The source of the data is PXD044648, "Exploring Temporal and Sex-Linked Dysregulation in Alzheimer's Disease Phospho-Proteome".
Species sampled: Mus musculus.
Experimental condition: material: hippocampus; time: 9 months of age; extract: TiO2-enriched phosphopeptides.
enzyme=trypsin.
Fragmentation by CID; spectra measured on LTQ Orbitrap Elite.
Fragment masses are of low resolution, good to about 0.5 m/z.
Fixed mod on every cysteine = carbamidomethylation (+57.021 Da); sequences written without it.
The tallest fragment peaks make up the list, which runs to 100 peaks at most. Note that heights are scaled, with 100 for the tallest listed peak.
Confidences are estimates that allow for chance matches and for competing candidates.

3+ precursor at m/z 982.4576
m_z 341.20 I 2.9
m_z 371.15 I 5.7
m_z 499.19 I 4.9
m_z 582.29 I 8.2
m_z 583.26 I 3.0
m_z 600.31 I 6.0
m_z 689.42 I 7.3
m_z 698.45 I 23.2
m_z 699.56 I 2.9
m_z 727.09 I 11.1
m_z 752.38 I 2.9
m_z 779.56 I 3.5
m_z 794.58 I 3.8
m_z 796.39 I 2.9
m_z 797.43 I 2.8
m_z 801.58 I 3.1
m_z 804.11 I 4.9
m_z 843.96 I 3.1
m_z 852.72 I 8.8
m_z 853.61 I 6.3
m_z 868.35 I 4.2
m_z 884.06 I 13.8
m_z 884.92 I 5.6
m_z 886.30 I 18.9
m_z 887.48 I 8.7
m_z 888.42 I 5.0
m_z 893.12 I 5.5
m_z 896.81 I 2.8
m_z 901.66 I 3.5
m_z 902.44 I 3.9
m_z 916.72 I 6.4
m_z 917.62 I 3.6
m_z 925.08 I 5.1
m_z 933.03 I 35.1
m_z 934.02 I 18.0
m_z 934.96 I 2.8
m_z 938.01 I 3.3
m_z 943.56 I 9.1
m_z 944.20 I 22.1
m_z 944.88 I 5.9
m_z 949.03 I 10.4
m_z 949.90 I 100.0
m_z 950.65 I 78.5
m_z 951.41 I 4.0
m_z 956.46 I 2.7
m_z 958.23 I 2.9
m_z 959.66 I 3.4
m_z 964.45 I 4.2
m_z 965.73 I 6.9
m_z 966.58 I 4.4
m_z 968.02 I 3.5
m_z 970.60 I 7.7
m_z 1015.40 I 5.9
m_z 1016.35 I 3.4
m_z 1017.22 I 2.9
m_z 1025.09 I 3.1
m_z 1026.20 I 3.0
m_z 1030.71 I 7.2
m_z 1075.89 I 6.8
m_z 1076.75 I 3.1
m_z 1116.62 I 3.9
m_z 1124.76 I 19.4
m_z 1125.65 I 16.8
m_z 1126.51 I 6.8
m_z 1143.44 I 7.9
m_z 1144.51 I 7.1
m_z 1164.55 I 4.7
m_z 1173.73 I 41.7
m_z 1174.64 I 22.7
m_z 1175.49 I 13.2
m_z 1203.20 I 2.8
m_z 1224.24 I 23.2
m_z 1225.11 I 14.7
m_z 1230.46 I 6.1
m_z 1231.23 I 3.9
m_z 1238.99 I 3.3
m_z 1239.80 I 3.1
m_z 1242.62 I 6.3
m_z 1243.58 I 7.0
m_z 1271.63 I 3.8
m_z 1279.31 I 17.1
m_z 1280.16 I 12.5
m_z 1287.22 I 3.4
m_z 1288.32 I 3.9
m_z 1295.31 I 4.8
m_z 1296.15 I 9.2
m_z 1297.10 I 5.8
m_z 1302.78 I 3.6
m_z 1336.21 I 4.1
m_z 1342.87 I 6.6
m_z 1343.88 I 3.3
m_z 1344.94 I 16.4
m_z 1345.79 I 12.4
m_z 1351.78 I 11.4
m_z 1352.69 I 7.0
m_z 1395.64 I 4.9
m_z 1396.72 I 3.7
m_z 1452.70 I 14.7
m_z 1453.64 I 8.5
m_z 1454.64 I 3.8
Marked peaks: y8 886.30 | y9 1015.40 | y11 1242.62 | y13 1452.70 | y13^2 727.09 | y18^2 1025.09 | y21^2 1173.73 | y22^2 1224.24 | y24^2 1344.94 | b3 371.15 | b4 499.19 | b5 600.31 | b7 796.39 | b15^2 852.72 | b22^2 1243.58 | b23^2 1287.22 | b24^2 1351.78 | y23-H2O^2 1279.31 | b5-H2O 582.29 | b13-H3PO4 1395.64 | b13-H3PO4^2 698.45 | b24-H3PO4^2 1302.78 | y21-H3PO4^2 or y20^2 1124.76 | prec-H3PO4^3 949.90 | y8 iso1 887.48 | y9 iso1 1016.35 | b13-H3PO4 iso1 1396.72 | y13 iso1 1453.64
Match: PCLQTPVTSERGS(ph)PIVQEPEEASEPK (more likely than not); else PCLQTPVTS(ph)ERGSPIVQEPEEASEPK (less likely); else PCLQTPVT(ph)SERGSPIVQEPEEASEPK (less likely)
The site of the modification is ambiguous.
Protein's organism: Mus musculus; Observed mass: 2944.351 Da